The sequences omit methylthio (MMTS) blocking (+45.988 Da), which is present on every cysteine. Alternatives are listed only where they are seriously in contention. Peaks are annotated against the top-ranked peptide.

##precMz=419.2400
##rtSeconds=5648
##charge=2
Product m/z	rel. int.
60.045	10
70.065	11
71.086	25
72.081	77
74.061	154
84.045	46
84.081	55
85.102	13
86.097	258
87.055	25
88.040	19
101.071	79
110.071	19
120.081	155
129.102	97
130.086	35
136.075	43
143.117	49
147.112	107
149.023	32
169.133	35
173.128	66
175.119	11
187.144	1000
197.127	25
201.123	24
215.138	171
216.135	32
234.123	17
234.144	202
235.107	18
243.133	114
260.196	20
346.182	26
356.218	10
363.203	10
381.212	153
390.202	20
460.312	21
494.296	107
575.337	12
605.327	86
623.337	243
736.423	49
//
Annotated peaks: 147.112 (y1) | 234.144 (y2) | 381.212 (y3) | 494.296 (y4) | 623.337 (y5) | 736.423 (y6) | 215.138 (b2) | 129.102 (y1-18) | 130.086 (y1-17) | 216.135 (y2-18) | 363.203 (y3-18) | 605.327 (y5-18) | 197.127 (b2-18) | 74.061 (a1) | 187.144 (a2) | 235.107 (internal-FS) | 243.133 (internal-LE) | 356.218 (internal-LEL) | 390.202 (internal-ELF) | 60.045 (S immonium) | 84.045 (E-18 immonium) | 84.081 (K-17 immonium) | 86.097 (L/I immonium) | 120.081 (F immonium)
Interpretation: TLELFSK
Estimated confidence: almost certain
Also possible: none
Modifications: none | Formula: C39H64N8O12 | Calculated monoisotopic mass: 836.4644 Da | Precursor mass error: +1.3 ppm | Intensity explained: 84% | Protein: Ceramide very long chain fatty acid hydroxylase SCS7 (SCS7, Q03529) | Protein positions: 8-14 | Species: Saccharomyces cerevisiae

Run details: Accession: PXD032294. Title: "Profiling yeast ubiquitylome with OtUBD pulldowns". The specimen is from Saccharomyces cerevisiae. Conditions of this sample: material: whole cell lysate, affinity pulldown eluate; medium: YPD; time: mid-exponential phase. Cleaved with trypsin. Spectrometer: Q Exactive.